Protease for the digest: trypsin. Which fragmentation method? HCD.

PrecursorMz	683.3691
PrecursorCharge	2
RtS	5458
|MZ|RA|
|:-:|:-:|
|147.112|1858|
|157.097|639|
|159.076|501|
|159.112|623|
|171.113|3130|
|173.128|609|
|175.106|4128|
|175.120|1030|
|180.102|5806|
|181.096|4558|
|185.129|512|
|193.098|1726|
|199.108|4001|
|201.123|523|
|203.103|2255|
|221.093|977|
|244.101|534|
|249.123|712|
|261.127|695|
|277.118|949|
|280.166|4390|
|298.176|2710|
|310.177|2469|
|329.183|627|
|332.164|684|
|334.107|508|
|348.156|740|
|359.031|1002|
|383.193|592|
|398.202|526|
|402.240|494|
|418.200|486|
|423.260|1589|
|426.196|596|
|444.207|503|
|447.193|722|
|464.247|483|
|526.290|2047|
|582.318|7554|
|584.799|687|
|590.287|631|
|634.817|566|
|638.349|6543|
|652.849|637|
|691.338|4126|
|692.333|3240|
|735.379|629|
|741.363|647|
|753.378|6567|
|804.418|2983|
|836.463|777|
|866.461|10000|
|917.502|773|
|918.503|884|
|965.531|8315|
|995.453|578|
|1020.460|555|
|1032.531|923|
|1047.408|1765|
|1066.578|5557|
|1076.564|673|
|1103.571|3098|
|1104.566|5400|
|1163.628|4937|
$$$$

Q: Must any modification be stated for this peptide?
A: No reportable modification.

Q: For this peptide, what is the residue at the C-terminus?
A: The residue is lysine (K).

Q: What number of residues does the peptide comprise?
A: 13 residues in total.

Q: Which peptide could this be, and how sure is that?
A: TTPTVLDGGTLYK (secure, 99%)

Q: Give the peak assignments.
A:
| m/z | ion |
|---|---|
| 147.112 | y1 |
| 310.177 | y2 |
| 423.260 | y3 |
| 638.349 | y6 |
| 753.378 | y7 |
| 866.461 | y8 |
| 965.531 | y9 |
| 1066.578 | y10 |
| 1163.628 | y11 |
| 582.318 | y11++ |
| 203.103 | b2 |
| 383.193 | b4-H2O |
| 175.106 | a2 |
| 159.076 | GT internal |
| 171.113 | TP-CO internal |
| 173.128 | TV-CO internal |
| 181.096 | TP-H2O internal |
| 199.108 | TP internal |
| 201.123 | TV internal |
| 280.166 | PTV-H2O internal |
| 298.176 | PTV internal |
| 329.183 | GGTL internal |
| 526.290 | PTVLD internal |

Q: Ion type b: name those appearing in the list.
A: b2.

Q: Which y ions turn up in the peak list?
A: y1, y2, y3, y6, y7, y8, y9, y10 and y11.

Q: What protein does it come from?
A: CUB domain-containing protein (Bd1137, Q6MNU6, Bdellovibrio bacteriovorus), residues 1434 to 1446.